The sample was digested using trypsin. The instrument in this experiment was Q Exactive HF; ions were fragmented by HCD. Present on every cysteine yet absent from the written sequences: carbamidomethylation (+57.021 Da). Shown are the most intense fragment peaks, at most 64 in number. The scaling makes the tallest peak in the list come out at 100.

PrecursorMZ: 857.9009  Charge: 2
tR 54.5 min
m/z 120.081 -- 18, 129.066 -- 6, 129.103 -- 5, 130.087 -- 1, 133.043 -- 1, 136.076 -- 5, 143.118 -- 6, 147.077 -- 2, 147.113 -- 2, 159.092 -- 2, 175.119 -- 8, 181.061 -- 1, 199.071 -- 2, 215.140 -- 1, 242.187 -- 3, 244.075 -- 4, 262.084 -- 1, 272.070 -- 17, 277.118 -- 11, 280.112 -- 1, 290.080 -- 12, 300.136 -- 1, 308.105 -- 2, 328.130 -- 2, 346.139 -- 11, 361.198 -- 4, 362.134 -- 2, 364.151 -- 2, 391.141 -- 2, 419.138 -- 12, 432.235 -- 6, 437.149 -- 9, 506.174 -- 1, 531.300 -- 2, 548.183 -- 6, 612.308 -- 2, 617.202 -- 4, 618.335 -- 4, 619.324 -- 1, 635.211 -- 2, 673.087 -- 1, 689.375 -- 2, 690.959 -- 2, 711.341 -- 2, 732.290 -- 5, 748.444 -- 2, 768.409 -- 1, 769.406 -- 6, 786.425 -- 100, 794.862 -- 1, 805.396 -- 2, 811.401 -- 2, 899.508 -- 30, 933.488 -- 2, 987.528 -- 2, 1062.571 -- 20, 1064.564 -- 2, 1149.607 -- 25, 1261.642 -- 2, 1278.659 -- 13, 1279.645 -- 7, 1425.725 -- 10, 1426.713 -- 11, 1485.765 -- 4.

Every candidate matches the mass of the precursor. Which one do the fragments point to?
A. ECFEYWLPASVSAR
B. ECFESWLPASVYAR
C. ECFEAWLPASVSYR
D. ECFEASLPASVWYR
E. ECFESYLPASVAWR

E fits best. Count the b and y ions that match: 6 for A, 7 for B, 6 for C, 6 for D and 14 for E.

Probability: 99%
Fragment assignments:
* 120.08 = imm(F)
* 133.04 = imm(C(cam))
* 136.08 = imm(Y)
* 159.09 = imm(W)
* 175.12 = y1+
* 262.08 = a2+
* 272.07 = b2-H2O+
* 277.12 = internal-FE
* 280.11 = internal-CF-CO
* 290.08 = b2+
* 308.11 = internal-CF
* 346.14 = internal-FES-H2O
* 361.20 = y2+
* 364.15 = internal-FES
* 419.14 = b3-H2O+
* 432.24 = y3+
* 437.15 = b3+
* 531.30 = y4+
* 548.18 = b4-H2O+
* 618.34 = y5+
* 635.21 = b5-H2O+
* 689.38 = y6+
* 768.41 = y7-H2O+
* 769.41 = y7-NH3+
* 786.43 = y7+
* 899.51 = y8+
* 1062.57 = y9+
* 1149.61 = y10+
* 1278.66 = y11+
* 1425.73 = y12+